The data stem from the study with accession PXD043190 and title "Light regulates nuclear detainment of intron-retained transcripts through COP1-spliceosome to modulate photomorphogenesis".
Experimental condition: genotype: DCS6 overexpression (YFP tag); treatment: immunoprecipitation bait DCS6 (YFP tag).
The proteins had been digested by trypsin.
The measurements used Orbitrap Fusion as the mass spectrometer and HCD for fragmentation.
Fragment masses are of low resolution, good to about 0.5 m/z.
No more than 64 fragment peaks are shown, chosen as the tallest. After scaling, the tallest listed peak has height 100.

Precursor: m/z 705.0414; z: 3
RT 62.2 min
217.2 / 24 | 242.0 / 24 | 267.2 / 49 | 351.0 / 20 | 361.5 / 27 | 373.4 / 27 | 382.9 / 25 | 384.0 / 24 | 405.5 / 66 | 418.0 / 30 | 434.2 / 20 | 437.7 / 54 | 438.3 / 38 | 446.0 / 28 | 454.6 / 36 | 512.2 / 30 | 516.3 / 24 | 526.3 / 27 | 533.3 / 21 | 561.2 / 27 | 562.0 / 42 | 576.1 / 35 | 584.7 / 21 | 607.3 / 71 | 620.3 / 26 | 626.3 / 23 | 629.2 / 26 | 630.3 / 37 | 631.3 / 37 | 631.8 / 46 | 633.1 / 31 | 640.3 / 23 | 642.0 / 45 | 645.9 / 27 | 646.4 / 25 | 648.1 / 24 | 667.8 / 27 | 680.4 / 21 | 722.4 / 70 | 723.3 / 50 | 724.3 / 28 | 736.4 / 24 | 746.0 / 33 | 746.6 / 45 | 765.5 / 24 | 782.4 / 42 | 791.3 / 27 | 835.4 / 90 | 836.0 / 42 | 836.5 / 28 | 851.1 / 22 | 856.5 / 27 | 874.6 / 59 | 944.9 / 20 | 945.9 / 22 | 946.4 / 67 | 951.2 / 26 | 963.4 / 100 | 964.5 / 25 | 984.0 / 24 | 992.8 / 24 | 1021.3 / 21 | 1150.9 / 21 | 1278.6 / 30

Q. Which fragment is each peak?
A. 267.2 = b5 2+, 405.5 = y3, 437.7 = b8 2+, 516.3 = b5-NH3, 533.3 = b5, 576.1 = b10 2+, 607.3 = y5, 620.3 = y10 2+, 630.3 = y16 3+, 640.3 = b11 2+, 646.4 = b6, 722.4 = y6, 791.3 = y13 2+, 835.4 = y7, 856.5 = b8-H2O, 874.6 = b8, 944.9 = y16 2+, 963.4 = y8, 964.5 = y8 isotope, 1278.6 = b11

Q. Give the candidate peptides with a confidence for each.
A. KPVAHLIDFEQLDTTVMR
Confidence: 99%
Competing matches: none

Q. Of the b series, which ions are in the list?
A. b5, b6, b8, b10 and b11.